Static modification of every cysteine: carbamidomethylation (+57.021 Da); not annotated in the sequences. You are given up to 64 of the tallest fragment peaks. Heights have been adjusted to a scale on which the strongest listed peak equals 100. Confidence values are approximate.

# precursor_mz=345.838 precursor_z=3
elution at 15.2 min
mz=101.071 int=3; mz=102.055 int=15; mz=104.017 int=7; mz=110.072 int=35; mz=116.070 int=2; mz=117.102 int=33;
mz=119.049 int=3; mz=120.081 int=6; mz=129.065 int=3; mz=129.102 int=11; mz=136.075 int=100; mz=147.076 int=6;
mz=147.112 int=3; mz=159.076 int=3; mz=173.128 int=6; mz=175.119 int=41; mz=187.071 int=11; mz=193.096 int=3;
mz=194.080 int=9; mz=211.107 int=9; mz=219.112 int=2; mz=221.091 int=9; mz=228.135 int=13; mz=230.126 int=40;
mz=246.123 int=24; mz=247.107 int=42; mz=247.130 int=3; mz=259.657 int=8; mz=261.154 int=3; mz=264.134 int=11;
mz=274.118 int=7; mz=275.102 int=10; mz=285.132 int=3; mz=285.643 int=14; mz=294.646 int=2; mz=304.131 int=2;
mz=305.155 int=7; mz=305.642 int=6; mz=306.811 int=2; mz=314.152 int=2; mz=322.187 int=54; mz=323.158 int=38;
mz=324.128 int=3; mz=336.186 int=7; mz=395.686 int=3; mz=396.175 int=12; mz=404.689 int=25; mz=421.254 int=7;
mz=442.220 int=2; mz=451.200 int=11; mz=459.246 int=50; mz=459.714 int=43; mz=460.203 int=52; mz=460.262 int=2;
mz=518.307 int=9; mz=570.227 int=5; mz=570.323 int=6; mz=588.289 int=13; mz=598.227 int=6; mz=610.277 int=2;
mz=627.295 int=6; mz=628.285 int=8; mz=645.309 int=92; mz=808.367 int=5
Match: VQYGEHFR [very high]
Mods: none
Calculated mass: 1034.4934 Da
Cleavages seen: 6 of 7
Protein match: Protein FAM209A (FAM209A, Q5JX71)
Protein's organism: Homo sapiens
Precursor neutral mass: 1034.492 Da
Order not shown by the fragments: V1-Q2
Ions assigned: Y immonium = 136.075, y5 = 645.309, y2 = 322.187, y7-NH3 2+ = 460.203, y3 = 459.246, y7-H2O 2+ = 459.714, y1 = 175.119, y3 2+ = 230.126, y5 2+ = 323.158, H immonium = 110.072, y6 2+ = 404.689, E immonium = 102.055, y4-H2O 2+ = 285.643, b2 = 228.135, y4 = 588.289, y6-NH3 2+ = 396.175, internal-GE = 187.071, internal-YG = 221.091, b2-NH3 = 211.107, y5-NH3 = 628.285, F immonium = 120.081, y5-H2O = 627.295, y6 = 808.367, Q immonium = 101.071, internal-GE-CO = 159.076, internal-GEH = 324.128, y6-H2O 2+ = 395.686, internal-YG-CO = 193.096, internal-HF = 285.132, y3-NH3 = 442.220, y4 2+ = 294.646, y5-H2O 2+ = 314.152

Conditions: The analysed material came from Homo sapiens. Conditions of this sample: material: ejaculated spermatozoa. Proteins were digested with trypsin. Method used for fragmentation: HCD.